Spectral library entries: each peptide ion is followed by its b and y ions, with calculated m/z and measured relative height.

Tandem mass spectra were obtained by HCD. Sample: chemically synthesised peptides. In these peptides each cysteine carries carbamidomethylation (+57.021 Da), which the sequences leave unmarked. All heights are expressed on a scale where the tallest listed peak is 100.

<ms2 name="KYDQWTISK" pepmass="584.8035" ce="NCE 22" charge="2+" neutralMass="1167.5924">
<mass>1040.505 234.145 877.441 935.462 407.193 762.414 1022.494 147.113 292.166 634.356 448.277 347.229 822.378 721.330 535.251 511.751 520.756</mass>
<rel_int>100 51 40 38 26 25 22 19 13 10 9 8 8 6 4 3 3</rel_int>
<ann>"y8" "y2" "y7" "b7" "b3" "y6" "b8" "y1" "b2" "y5" "y4" "y3" "b6" "b5" "b4" "b8 2+" "y8 2+"</ann>
</ms2>

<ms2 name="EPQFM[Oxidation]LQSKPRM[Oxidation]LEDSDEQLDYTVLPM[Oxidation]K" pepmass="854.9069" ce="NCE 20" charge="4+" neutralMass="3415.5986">
<mass>391.201 982.491 504.285 867.464 704.401 603.353 1161.522 774.684 1095.575 1097.493 731.998 434.236 923.454 1275.578 1021.489 147.113 548.291 612.321</mass>
<rel_int>100 70 48 35 28 26 24 21 17 16 16 15 13 11 8 8 8 7</rel_int>
<ann>"y3" "y8" "y4" "y7" "y6" "y5" "b19 2+" "b19 3+" "y9" "b18 2+" "b18 3+" "y7 2+" "y23 3+" "b21 2+" "y25 3+" "y1" "y9 2+" "y10 2+"</ann>
</ms2>

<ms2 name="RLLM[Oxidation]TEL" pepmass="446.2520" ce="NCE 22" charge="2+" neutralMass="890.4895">
<mass>760.402 132.102 631.360 530.312 383.277 265.660 316.183 735.396 380.705 362.192 270.192 509.228 261.145</mass>
<rel_int>100 54 49 47 17 12 10 8 7 6 5 2 1</rel_int>
<ann>"b6" "y1" "b5" "b4" "b3" "b4 2+" "b5 2+" "y6" "b6 2+" "y3" "b2" "y4" "y2"</ann>
</ms2>

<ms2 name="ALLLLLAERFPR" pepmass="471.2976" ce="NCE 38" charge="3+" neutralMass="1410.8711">
<mass>614.382 557.840 501.298 185.128 444.756 288.174 175.119 419.240 272.172 298.213 775.421 575.341 670.924 888.505 388.214 1001.589 411.297 704.384 352.696</mass>
<rel_int>100 79 57 37 16 16 15 8 8 8 6 5 5 5 5 3 3 2 1</rel_int>
<ann>"y10 2+" "y9 2+" "y8 2+" "b2" "y7 2+" "y4 2+" "y1" "y3" "y2" "b3" "y6" "y4" "y11 2+" "y7" "y6 2+" "y8" "b4" "y5" "y5 2+"</ann>
</ms2>

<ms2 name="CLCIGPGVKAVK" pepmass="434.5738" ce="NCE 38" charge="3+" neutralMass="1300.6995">
<mass>147.113 274.122 755.477 445.313 578.304 434.153 349.732 317.218 601.403 698.456 378.242 246.181 514.800 868.561 857.401</mass>
<rel_int>100 49 47 28 27 26 26 26 22 21 17 12 12 7 4</rel_int>
<ann>"y1" "b2" "y8" "y4" "b11 2+" "b3" "y7 2+" "y3" "y6" "y7" "y8 2+" "y2" "y10 2+" "y9" "b8"</ann>
</ms2>

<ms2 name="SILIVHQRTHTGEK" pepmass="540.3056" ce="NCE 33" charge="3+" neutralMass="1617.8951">
<mass>709.897 653.355 596.813 201.123 547.279 314.207 434.225 956.491 147.113 333.177 1093.550 478.749 828.432 571.283 672.331 1192.618 427.292 766.439 736.902 276.155 414.720 593.346</mass>
<rel_int>100 43 39 24 21 10 6 5 4 4 4 3 2 2 2 2 1 1 1 1 1 1</rel_int>
<ann>"y12 2+" "y11 2+" "y10 2+" "b2" "y9 2+" "b3" "y4" "y8" "y1" "y3" "y9" "y8 2+" "y7" "y5" "y6" "y10" "b4" "y13 2+" "b13 2+" "y2" "y7 2+" "b10 2+"</ann>
</ms2>

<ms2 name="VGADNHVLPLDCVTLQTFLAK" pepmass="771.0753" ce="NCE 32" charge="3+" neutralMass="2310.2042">
<mass>806.416 921.540 693.331 707.409 820.493 579.350 1131.579 594.263 218.150 1020.609 331.234 478.302 452.238 566.293 1016.552 1291.610 753.405 147.113 646.309 1295.666 1180.639 508.780 157.097 403.711 746.367 1390.678 695.843 347.169 228.134 1505.803 410.750 1408.750 461.274 809.947 1106.575 297.635 354.208 457.204</mass>
<rel_int>100 90 40 33 31 27 23 21 19 16 15 15 13 12 12 10 10 9 9 9 8 6 5 5 5 3 3 2 2 2 2 2 1 1 1 1 1 1</rel_int>
<ann>"b8" "y8" "b7" "y6" "y7" "y5" "b11" "b6" "y2" "y9" "y3" "y4" "b9 2+" "b11 2+" "b10" "b12" "y13 2+" "y1" "b12 2+" "y11" "y10" "b10 2+" "b2" "b8 2+" "b14 2+" "b13" "b13 2+" "b7 2+" "b3" "y13" "y7 2+" "y12" "y8 2+" "y14 2+" "y20 2+" "b6 2+" "y6 2+" "b5"</ann>
</ms2>

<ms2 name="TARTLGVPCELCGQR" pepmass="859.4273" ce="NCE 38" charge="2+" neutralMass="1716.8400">
<mass>1019.440 699.415 175.119 1175.530 1085.541 633.314 329.193 1389.661 1288.614 600.346 360.199 173.092 1118.508 1198.625 520.230 922.387 808.903 762.356 430.241 543.325 510.223 773.385 1545.762 1543.736 956.498</mass>
<rel_int>100 51 44 32 27 23 20 19 17 13 12 12 10 9 8 7 7 6 5 5 5 4 3 3 3</rel_int>
<ann>"y8" "b7" "y1" "y10" "b10" "y5" "b3" "y12" "y11" "b6" "y3" "b2" "y9" "b11" "y4" "y7" "y14 2+" "y6" "b4" "b5" "y8 2+" "y13 2+" "y13" "b14" "b9"</ann>
</ms2>

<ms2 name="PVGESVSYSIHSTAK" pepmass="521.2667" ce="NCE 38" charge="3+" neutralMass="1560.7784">
<mass>993.500 543.289 147.113 743.405 197.128 406.230 906.468 470.225 254.150 383.193 656.373 218.150 272.148 497.254 569.293 319.198 453.738 1092.568 372.206 1179.600 590.304</mass>
<rel_int>100 93 79 77 69 61 45 36 33 29 26 20 19 17 17 16 15 15 13 12 11</rel_int>
<ann>"y9" "y5" "y1" "y7" "b2" "y4" "y8" "b5" "b3" "b4" "y6" "y2" "y5 2+" "y9 2+" "b6" "y3" "y8 2+" "y10" "y7 2+" "y11" "y11 2+"</ann>
</ms2>

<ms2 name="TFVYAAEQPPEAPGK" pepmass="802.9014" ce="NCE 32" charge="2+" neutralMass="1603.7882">
<mass>695.372 249.123 301.187 147.113 348.190 348.192 1023.511 1257.611 1094.548 372.224 653.329 204.134 582.292 511.255 823.431</mass>
<rel_int>100 66 43 28 27 27 19 17 15 13 13 12 10 7 7</rel_int>
<ann>"y7" "b2" "y3" "y1" "y7 2+" "b3" "y10" "y12" "y11" "y4" "b6" "y2" "b5" "b4" "y8"</ann>
</ms2>

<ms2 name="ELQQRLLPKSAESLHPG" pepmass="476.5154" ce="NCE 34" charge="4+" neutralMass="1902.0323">
<mass>173.092 511.767 797.379 510.267 310.151 554.309 511.623 710.347 463.241 639.310 468.937 925.474 881.520 568.309 423.235 243.134 1022.527 592.004 768.436 341.514 655.352 255.637 328.180</mass>
<rel_int>100 25 19 13 13 9 7 7 5 4 4 3 2 2 2 2 1 1 1 1 1 1 1</rel_int>
<ann>"y2" "y10 2+" "y8" "y5" "y3" "y15 3+" "y14 3+" "y7" "y9 2+" "y6" "y13 3+" "y9" "b7" "y11 2+" "y4" "b2" "y10" "y16 3+" "b6" "y10 3+" "b5" "y5 2+" "b5 2+"</ann>
</ms2>